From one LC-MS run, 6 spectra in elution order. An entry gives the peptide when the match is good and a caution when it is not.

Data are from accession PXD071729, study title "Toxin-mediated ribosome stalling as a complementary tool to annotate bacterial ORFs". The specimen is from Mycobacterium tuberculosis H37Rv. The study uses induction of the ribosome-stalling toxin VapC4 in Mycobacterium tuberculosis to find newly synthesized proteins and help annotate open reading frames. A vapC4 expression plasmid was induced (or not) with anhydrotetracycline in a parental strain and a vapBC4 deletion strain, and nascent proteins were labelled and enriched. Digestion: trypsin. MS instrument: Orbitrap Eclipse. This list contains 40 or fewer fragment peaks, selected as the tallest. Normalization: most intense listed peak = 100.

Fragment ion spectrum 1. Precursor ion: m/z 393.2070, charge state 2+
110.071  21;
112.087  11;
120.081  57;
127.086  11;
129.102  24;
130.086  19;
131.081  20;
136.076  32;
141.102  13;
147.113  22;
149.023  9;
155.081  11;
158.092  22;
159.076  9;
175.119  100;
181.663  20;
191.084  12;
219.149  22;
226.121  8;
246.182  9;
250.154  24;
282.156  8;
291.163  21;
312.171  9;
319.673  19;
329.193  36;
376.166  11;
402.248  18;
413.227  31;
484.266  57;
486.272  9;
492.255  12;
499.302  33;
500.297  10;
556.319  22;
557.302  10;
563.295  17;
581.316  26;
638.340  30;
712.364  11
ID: FGPATHR - 0.85 or none of these - 0.15
Error: +1.8 ppm; Source protein: Phosphatidyl-myo-inositol mannosyltransferase (pimA, P9WMZ5); Organism: Mycobacterium tuberculosis; Neutral mass: 784.399 Da; Order not fixed by the main ion series: T5-H6
What each peak is: 110.07 = immonium H, 112.09 = immonium R-17, 120.08 = immonium F, 127.09 = internal GP-28, 155.08 = internal GP, 158.09 = y1-17, 175.12 = y1, 226.12 = internal GPA, 282.16 = y5-18^2, 291.16 = y5^2, 319.67 = y6^2, 413.23 = y3, 484.27 = y4, 581.32 = y5, 638.34 = y6

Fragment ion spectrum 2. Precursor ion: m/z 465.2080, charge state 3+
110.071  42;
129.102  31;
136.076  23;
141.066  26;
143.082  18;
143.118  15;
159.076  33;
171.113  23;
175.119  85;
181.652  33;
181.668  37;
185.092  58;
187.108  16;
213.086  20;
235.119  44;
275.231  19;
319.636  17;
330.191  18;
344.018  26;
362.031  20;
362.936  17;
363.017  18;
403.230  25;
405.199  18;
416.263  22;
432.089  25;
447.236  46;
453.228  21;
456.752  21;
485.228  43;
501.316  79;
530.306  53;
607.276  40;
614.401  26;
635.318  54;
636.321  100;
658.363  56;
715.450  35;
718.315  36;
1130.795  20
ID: not identified
Neutral mass: 1392.602 Da

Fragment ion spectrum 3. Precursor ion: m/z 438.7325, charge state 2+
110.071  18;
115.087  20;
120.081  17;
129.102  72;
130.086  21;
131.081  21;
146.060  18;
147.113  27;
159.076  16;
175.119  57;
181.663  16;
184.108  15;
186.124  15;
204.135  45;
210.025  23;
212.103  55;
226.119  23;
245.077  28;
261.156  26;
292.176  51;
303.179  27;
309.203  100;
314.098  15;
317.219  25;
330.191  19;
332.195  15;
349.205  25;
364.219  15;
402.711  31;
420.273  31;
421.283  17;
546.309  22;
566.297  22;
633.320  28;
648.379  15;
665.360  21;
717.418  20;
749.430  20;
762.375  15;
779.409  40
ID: unknown
Neutral mass: 875.450 Da

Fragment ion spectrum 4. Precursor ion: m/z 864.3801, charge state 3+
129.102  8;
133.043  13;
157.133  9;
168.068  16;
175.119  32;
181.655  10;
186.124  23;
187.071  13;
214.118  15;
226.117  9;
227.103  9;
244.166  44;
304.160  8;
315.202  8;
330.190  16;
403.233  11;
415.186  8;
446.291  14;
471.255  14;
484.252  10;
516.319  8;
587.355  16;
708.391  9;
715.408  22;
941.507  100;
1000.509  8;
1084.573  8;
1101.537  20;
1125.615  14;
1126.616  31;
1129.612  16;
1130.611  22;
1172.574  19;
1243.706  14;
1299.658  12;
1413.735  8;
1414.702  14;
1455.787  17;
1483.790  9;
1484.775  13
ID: no confident match
Neutral mass: 2590.118 Da

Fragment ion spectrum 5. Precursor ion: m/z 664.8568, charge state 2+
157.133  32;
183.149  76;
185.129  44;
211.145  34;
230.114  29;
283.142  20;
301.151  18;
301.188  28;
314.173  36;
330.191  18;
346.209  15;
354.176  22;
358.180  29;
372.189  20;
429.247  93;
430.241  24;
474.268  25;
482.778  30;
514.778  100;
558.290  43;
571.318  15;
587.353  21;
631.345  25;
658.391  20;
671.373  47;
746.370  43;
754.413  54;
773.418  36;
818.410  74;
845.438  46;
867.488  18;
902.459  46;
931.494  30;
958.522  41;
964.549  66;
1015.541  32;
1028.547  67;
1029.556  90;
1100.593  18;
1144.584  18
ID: not identified
Neutral mass: 1327.699 Da
Seems to contain ions of: ADIPIM[Oxidation]LGAEGPK (2+, m/z 664.35): 301.19 = y3, 558.29 = y6, 671.37 = y7, 818.41 = y8, 931.49 = y9, 1028.55 = y10

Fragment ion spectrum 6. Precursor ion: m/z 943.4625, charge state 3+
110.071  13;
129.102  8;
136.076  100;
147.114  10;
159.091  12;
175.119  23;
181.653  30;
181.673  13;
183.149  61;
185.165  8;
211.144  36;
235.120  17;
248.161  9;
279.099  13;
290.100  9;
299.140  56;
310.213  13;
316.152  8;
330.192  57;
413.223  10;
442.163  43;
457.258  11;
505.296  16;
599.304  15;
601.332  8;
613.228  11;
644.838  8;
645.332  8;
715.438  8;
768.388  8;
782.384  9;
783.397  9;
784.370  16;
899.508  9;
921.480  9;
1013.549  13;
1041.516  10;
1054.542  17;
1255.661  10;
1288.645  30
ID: no confident match
Neutral mass: 2827.366 Da